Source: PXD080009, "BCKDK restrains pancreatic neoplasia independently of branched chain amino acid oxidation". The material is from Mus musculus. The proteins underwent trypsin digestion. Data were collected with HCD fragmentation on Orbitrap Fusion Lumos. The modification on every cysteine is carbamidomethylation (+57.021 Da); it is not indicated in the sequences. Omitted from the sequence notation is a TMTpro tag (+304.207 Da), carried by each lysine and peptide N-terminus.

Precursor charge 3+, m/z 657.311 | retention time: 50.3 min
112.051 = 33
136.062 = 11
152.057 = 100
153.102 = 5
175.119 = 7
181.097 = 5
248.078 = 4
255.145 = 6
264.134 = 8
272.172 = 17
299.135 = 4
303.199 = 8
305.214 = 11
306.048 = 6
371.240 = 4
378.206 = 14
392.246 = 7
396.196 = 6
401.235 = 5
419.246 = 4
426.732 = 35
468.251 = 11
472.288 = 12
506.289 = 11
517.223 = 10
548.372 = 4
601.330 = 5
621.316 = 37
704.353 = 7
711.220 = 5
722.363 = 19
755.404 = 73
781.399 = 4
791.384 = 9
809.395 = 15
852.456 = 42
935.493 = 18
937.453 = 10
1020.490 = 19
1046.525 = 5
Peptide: SNDTSQT(ph)PPGETVPR
Conf.: almost certain
PTMs: phosphorylation on T7
Molecular formula: C72[13C]7H130N21[15N]2O33P
Matched intensity: 64%
Cleavages seen: 13 of 14
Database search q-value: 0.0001
Precursor neutral mass: 1968.911 Da
Order taken from the database: P9-G10
Peak annotations:
112.051 = 33 [unassigned]
136.062 = 11 [unassigned]
152.057 = 100 [unassigned]
153.102 = 5 [unassigned]
175.119 = 7 [y1]
181.097 = 5 [unassigned]
248.078 = 4 [unassigned]
255.145 = 6 [y2-NH3]
264.134 = 8 [unassigned]
272.172 = 17 [y2]
299.135 = 4 [unassigned]
303.199 = 8 [unassigned]
305.214 = 11 [cleaved tag]
306.048 = 6 [unassigned]
371.240 = 4 [y3]
378.206 = 14 [y7 2+]
392.246 = 7 [b1]
396.196 = 6 [unassigned]
401.235 = 5 [unassigned]
419.246 = 4 [unassigned]
426.732 = 35 [y8 2+]
468.251 = 11 [y9-H3PO4 2+]
472.288 = 12 [y4]
506.289 = 11 [b2]
517.223 = 10 [unassigned]
548.372 = 4 [unassigned]
601.330 = 5 [y5]
621.316 = 37 [b3]
704.353 = 7 [b4-H2O]
711.220 = 5 [unassigned]
722.363 = 19 [b4]
755.404 = 73 [y7]
781.399 = 4 [a5]
791.384 = 9 [b5-H2O]
809.395 = 15 [b5]
852.456 = 42 [y8]
935.493 = 18 [y9-H3PO4]
937.453 = 10 [b6]
1020.490 = 19 [b7-H3PO4]
1046.525 = 5 [unassigned]